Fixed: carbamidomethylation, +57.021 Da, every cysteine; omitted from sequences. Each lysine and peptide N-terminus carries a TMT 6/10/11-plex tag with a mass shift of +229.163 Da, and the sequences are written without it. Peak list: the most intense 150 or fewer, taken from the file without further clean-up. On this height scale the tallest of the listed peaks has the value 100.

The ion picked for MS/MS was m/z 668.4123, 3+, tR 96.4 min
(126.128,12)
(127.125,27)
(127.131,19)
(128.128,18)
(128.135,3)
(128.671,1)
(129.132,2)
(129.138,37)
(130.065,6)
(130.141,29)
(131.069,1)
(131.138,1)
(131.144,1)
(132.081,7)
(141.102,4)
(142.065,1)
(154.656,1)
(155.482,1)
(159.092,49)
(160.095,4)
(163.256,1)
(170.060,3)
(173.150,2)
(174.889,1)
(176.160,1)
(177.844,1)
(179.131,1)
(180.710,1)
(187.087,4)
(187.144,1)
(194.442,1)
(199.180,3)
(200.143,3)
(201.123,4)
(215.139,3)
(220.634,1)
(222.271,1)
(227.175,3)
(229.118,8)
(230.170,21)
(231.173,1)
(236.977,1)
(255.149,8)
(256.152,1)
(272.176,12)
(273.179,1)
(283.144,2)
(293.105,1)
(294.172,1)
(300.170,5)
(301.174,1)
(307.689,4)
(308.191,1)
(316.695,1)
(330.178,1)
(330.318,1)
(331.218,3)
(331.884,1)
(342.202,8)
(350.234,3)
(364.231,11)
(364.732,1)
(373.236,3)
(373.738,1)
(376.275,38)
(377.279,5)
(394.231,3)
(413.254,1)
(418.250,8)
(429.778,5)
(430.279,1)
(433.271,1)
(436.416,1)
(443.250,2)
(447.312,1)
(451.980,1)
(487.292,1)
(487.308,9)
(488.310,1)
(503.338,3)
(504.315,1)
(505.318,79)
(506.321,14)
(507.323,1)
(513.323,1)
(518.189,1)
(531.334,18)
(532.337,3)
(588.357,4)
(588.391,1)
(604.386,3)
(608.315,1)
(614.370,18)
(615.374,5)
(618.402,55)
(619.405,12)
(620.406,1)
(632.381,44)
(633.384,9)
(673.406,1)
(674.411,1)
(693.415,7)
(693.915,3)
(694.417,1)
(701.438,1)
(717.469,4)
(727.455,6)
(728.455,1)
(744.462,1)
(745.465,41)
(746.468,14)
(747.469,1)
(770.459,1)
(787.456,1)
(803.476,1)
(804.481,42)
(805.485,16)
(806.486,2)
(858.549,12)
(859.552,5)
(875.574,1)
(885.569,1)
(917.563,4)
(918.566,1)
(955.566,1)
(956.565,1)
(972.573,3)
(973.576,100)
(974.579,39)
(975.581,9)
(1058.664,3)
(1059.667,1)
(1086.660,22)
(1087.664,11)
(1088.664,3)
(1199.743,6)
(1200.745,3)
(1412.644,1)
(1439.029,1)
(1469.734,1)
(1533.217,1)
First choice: TSLTLLDLIWLEK (0.99)
Mods: only the fixed ones
Theoretical neutral mass: 2002.2120 Da
Error: +1.5 ppm
Explained intensity: 89%
Backbone bonds with an ion: 12 of 12
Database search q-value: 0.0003
Order taken from the database: none
Matched peaks:
973.58  b7
505.32  y2
618.40  y3
159.09  immonium W
632.38  b4
804.48  y4
745.47  b5
974.58  b7 iso1
376.28  y1
129.14  reporter
130.14  reporter
127.13  reporter
1086.66  b8
230.17  whole tag
127.13  reporter
531.33  b3
614.37  b4-H2O
128.13  reporter
805.49  y4 iso1
506.32  y2 iso1
746.47  b5 iso1
126.13  reporter
272.18  int. IW-CO
858.55  b6
619.41  y3 iso1
1087.66  b8 iso1
633.38  b4 iso1
975.58  b7 iso2
487.31  y2-H2O
418.25  b2
342.20  int. LLD
229.12  int. LD
1199.74  b9
727.46  b5-H2O
377.28  y1 iso1
615.37  b4-H2O iso1
300.17  int. IW
859.55  b6 iso1
917.56  y5
201.12  int. SL
717.47  a5
160.10  immonium W iso1
394.23  y4-NH3++
331.22  b1
215.14  int. LT
604.39  a4
503.34  a3
1200.75  b9 iso1
199.18  int. LL-CO
1088.66  b8 iso2
532.34  b3 iso1
227.18  int. LL
1058.66  a8
128.14  reporter
129.13  reporter
806.49  y4 iso2
443.25  int. TLLD
955.57  b7-H2O
918.57  y5 iso1
273.18  int. IW-CO iso1
488.31  y2-H2O iso1
620.41  y3 iso2
513.32  b3-H2O
187.14  int. LT-CO
728.46  b5-H2O iso1
956.57  b7-H2O iso1
131.14  reporter
1059.67  a8 iso1
747.47  b5 iso2
231.17  whole tag iso1
413.25  int. LIW
507.32  y2 iso2
301.17  int. IW iso1
787.46  y4-NH3
131.14  reporter

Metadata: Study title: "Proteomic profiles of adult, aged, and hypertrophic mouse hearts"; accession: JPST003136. organism=Mus musculus. Recorded for this sample: strain: C57BL/6J; material: heart left ventricle. Protease: trypsin. These are HCD spectra acquired on Q Exactive.